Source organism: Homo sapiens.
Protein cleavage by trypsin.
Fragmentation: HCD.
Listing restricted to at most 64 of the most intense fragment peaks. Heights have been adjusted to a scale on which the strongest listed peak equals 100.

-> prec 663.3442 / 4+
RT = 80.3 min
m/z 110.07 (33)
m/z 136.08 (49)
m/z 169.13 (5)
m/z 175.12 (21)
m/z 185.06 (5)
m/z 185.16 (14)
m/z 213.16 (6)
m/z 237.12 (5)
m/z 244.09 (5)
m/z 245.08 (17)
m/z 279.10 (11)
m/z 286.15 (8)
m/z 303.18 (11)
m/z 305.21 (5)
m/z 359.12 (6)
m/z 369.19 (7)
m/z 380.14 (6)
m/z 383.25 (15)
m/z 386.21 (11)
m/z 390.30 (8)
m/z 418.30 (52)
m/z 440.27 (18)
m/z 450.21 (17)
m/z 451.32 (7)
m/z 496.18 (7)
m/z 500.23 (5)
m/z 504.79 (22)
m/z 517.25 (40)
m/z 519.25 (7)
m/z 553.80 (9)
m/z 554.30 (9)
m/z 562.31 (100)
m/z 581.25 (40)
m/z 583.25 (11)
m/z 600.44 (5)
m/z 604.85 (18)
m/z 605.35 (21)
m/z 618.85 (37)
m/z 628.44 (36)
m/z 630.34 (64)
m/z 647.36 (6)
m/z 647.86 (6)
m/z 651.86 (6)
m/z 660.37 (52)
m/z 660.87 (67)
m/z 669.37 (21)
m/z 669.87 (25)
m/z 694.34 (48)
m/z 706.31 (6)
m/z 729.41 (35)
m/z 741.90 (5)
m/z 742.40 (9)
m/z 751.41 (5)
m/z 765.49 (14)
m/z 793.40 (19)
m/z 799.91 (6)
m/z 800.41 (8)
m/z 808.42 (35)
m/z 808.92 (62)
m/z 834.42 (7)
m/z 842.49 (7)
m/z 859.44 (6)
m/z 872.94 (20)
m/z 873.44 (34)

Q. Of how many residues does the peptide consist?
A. A total of 19 residues.

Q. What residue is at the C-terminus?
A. R (arginine).

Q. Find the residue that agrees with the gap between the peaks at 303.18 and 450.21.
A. Taking the difference yields 147.03, in agreement with methionine (M) with oxidation, residue mass 147.04.

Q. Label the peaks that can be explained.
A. 175.12 -> y1; 303.18 -> y2; 450.21 -> y3; 581.25 -> y4; 694.34 -> y5; 793.40 -> y6; 418.30 -> b1; 628.44 -> b3; 765.49 -> b4; 383.25 -> b4^2; 440.27 -> b5^2; 504.79 -> b6^2; 562.31 -> b7^2; 618.85 -> b8^2; 669.37 -> b9^2; 808.42 -> b11^2; 872.94 -> b12^2; 286.15 -> y2-NH3; 386.21 -> y3-CH4SO; 517.25 -> y4-CH4SO; 630.34 -> y5-CH4SO; 729.41 -> y6-CH4SO; 842.49 -> y7-CH4SO; 553.80 -> b7-NH3^2; 660.37 -> b9-H2O^2; 741.90 -> b10-H2O^2; 742.40 -> b10-NH3^2; 799.91 -> b11-NH3^2; 390.30 -> a1; 600.44 -> a3; 185.16 -> int. LV-CO; 213.16 -> int. LV; 244.09 -> int. NE; 245.08 -> int. ED; 279.10 -> int. YD; 359.12 -> int. NED; 380.14 -> int. TYD; 496.18 -> int. HNED; 706.31 -> int. PIHNED; 110.07 -> immonium H; 136.08 -> immonium Y; 305.21 -> whole tag; 554.30 -> b7-NH3^2 iso1; 660.87 -> b9-H2O^2 iso1; 669.87 -> b9^2 iso1; 800.41 -> b11-NH3^2 iso1; 808.92 -> b11^2 iso1; 873.44 -> b12^2 iso1

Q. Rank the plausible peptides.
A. [TMTpro]-IPIHNEDITYDELVLMM[Oxidation]QR 0.95

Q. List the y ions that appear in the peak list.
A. y1, y2, y3, y4, y5 and y6.